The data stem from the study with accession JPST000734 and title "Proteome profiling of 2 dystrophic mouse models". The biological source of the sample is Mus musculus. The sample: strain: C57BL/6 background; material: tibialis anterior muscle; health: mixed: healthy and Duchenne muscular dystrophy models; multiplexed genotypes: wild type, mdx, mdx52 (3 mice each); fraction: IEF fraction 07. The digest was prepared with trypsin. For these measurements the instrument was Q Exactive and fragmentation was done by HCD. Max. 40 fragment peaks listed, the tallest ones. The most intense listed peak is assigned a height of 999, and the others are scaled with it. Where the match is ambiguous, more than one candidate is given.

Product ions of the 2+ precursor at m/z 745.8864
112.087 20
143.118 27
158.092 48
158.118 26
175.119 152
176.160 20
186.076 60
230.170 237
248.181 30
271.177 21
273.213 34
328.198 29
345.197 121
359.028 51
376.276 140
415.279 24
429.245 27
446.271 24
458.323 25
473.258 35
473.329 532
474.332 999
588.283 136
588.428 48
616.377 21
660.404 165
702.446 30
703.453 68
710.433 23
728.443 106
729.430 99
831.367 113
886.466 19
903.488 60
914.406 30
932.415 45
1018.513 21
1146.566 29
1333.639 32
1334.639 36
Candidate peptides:
1. (+229.16)-DQDQDTITGLR - near certain
Molecular formula: C58[13C]4H104N17[15N]O24
Explained intensity: 35%
Backbone bonds with an ion: 7 of 10
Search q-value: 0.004
Measured neutral mass: 1489.758 Da
Termini: one end was not made by the enzyme
Residues whose order the peaks leave open: Q4-D5, T8-L10
Fragment assignments: 230.170 cleaved tag, 660.404 y6, 175.119 y1, 588.283 b3, 345.197 b1, 831.367 b5, 903.488 y8, 158.092 y1-NH3, 932.415 b6, 473.258 b2, 914.406 b6-H2O, 328.198 y3-NH3, 429.245 y4-NH3, 446.271 y4, 1018.513 y9, 271.177 y2-NH3, 112.087 Imm-R-NH3, 886.466 y8-NH3